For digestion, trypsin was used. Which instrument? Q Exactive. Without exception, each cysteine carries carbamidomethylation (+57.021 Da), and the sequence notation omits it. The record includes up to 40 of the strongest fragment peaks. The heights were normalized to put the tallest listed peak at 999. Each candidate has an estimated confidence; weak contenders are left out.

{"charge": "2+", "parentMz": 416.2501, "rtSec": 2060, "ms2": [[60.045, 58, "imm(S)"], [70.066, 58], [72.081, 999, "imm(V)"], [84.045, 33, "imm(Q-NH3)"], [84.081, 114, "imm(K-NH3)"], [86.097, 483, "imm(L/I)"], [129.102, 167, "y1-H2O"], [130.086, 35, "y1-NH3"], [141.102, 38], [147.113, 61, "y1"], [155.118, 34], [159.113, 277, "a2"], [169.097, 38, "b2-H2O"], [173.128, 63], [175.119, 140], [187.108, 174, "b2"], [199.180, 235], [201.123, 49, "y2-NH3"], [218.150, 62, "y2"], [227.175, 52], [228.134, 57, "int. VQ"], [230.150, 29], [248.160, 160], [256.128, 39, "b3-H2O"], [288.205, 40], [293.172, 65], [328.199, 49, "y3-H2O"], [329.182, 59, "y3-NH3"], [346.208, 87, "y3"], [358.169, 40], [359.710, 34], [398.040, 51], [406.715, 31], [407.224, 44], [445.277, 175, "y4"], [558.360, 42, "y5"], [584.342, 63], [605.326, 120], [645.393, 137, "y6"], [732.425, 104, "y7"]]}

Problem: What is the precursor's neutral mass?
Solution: (m/z − 1.00728) × 2 = 830.486 Da.

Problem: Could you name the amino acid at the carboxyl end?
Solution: Lysine, symbol K.

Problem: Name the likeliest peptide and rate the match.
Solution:
1. VSSIVQAK	firm, 99%

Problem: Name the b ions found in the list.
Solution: b2.

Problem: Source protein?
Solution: Tryptophan 2-monooxygenase (PA0421, Q9I692), residues 243 to 250.

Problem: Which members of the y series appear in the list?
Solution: y1, y2, y3, y4, y5, y6 and y7.

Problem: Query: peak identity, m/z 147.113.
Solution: The m/z 147.113 peak is y1, meaning the last residue (K), charge 1+.